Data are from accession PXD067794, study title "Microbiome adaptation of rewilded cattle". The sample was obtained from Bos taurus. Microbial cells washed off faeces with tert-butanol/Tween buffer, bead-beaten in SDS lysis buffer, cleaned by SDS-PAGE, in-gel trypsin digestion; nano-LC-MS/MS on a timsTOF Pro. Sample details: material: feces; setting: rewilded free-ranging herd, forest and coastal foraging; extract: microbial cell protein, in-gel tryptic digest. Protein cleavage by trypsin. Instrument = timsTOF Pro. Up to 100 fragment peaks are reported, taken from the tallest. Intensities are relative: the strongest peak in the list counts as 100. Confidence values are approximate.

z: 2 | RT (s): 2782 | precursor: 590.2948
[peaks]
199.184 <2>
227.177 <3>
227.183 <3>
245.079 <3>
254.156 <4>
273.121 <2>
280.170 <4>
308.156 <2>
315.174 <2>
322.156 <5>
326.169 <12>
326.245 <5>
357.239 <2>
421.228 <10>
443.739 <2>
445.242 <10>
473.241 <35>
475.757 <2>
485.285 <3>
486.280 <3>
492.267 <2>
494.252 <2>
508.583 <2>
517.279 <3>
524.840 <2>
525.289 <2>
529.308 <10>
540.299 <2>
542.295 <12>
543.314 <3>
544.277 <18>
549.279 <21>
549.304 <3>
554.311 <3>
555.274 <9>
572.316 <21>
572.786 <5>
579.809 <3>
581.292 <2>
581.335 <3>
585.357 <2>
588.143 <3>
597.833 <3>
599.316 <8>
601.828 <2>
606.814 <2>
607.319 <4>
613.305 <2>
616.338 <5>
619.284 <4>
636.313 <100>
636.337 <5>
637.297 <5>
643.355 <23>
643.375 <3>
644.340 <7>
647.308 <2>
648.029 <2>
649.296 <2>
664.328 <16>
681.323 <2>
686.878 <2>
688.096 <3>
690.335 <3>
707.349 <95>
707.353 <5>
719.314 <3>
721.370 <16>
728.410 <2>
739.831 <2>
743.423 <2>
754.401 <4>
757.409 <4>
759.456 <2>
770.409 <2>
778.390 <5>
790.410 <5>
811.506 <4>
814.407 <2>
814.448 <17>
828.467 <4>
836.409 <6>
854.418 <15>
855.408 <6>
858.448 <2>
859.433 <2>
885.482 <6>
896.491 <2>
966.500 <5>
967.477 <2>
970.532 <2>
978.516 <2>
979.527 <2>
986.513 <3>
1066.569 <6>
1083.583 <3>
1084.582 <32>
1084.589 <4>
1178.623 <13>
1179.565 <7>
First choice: [-17.0265]-QTLFASQVM[+15.9949]R (confidence 99%)
Formula: C51H82N14O16S; Precursor error: -0.3 ppm; Bonds covered: 6 of 9; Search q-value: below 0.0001; Protein match: Cytosolic purine 5'-nucleotidase (NT5C2, O46411); Position in protein: 447-456; Measured neutral mass: 1178.575 Da; Stretches of unproven order: Q1-L3, M9-R10
Peak annotations:
- 308.156: b3-H2O
- 322.156: y2
- 326.169: b3
- 421.228: y3
- 445.242: a4
- 473.241: b4
- 485.285: y4-CH4SO
- 544.277: b5
- 549.279: y4
- 572.316: y5-CH4SO
- 581.292: prec-H2O^2+
- 613.305: b6-H2O
- 619.284: y5-NH3
- 636.313: y5
- 643.355: y6-CH4SO
- 690.335: y6-NH3
- 707.349: y6
- 836.409: y7-H2O
- 854.418: y7
- 858.448: b8